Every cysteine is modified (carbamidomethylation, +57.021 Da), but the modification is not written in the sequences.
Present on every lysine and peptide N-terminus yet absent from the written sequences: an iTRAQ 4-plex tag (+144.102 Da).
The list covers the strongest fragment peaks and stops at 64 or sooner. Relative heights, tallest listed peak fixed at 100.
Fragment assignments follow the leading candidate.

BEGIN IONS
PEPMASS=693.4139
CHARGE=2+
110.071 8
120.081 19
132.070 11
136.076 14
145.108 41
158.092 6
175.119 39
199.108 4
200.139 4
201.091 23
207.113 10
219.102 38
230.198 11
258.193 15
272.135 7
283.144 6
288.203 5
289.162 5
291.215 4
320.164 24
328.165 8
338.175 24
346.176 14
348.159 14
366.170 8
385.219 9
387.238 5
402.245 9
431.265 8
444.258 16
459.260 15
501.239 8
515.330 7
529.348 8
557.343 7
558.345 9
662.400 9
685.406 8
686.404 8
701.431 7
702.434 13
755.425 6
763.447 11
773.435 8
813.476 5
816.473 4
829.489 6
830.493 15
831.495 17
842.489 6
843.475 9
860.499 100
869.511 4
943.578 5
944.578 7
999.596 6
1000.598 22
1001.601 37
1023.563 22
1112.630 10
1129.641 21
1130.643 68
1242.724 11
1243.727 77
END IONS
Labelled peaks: 175.119 is y1, 288.203 is y2, 402.245 is y3, 701.431 is y6, 829.489 is y7, 999.596 is y9, 258.193 is b1, 387.238 is b2, 444.258 is b3, 557.343 is b4, 685.406 is b5, 158.092 is y1-NH3, 385.219 is y3-NH3, 230.198 is a1, 529.348 is a4, 145.108 is intact tag
Top candidate: IEGLQSLVNLR
Confidence: very strong
PTMs: only the fixed ones
Molecular formula: C58[13C]3H108N17[15N]O18
Precursor error: -2.0 ppm
Matched intensity: 20%
Stretches of unproven order: S6-V8

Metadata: Sample from Mus musculus. Conditions of this sample: material: sperm; itraq mix: Cmtm4 knockout and wild type. Proteolysis was carried out with trypsin. What were the spectra measured on? Q Exactive.